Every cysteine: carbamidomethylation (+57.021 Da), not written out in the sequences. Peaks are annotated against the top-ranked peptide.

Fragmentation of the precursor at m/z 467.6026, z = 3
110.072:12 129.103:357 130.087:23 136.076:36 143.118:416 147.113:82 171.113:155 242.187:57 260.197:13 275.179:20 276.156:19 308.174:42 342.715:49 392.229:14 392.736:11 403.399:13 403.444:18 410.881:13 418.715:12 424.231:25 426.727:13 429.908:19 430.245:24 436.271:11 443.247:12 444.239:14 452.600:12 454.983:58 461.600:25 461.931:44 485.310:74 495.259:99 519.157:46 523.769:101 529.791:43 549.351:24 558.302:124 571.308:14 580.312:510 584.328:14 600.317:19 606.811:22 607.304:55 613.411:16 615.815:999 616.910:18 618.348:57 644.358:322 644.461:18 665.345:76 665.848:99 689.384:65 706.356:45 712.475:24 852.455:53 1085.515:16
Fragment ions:
580.312: y_10²⁺
129.103: y_1-H2O
644.358: y_11²⁺
523.769: y_9²⁺
495.259: y_8²⁺
147.113: y_1
689.384: y_6
618.348: y_5
242.187: b_2
852.455: y_7
461.931: precursor-NH3³⁺
308.174: int. LGH
136.076: immonium Y
461.600: precursor-H2O³⁺
549.351: b_5
430.245: y_11³⁺ 13C
130.087: y_1-NH3
275.179: b_5²⁺
276.156: y_2
429.908: y_11³⁺
392.229: b_7²⁺
571.308: y_10-H2O²⁺
426.727: y_7²⁺
110.072: immonium H
436.271: int. KLGH
Potential peptides:
1. IKLGHYATQLQ(+0.98)K | 0.95
Modified residues: deamidation on Q11; Chemical formula: C64H105N17O18; Theoretical neutral mass: 1399.7824 Da; Precursor error: +2.6 ppm; Share of listed intensity explained: 45%; Cleavages seen: 9 of 11; From protein: Signal transducer and activator of transcription 5A (STAT5A, P42229); Observed mass: 1399.786 Da; Residues whose order the peaks leave open: T8-L10

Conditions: Derived from Homo sapiens. The proteins were cleaved with trypsin. Fragment ions were generated by HCD.